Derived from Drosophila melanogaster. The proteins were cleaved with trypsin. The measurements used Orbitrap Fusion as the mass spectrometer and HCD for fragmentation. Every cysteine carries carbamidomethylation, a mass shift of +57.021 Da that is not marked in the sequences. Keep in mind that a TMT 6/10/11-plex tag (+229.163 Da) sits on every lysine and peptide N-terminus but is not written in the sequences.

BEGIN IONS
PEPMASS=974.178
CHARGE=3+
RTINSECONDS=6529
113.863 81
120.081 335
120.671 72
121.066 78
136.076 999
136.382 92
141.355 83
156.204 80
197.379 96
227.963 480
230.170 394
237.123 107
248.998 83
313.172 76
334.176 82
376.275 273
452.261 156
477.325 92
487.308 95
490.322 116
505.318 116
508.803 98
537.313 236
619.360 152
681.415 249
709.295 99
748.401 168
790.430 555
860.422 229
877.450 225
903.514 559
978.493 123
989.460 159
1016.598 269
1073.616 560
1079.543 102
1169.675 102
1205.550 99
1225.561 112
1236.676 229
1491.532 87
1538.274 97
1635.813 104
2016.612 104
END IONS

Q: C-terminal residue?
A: K, lysine.

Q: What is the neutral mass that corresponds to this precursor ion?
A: 2919.512 Da. Working: subtract the proton mass 1.00728 from the m/z, then multiply by 3.

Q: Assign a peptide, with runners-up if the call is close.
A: {"FLNGEILGYLVTYETTEENEK": "near certain"}

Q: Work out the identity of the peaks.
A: imm(Y) 136.076 | b8 1073.616 | b6 903.514 | b5 790.430 | whole tag 230.170 | imm(F) 120.081 | y1 376.275 | b7 1016.598 | b9 1236.676 | y5-NH3 860.422 | y5 877.450 | y4 748.401 | y3 619.360 | y6 978.493 | b2 490.322 | y2 505.318 | y7 1079.543 | y2-H2O 487.308 | int. LGY 334.176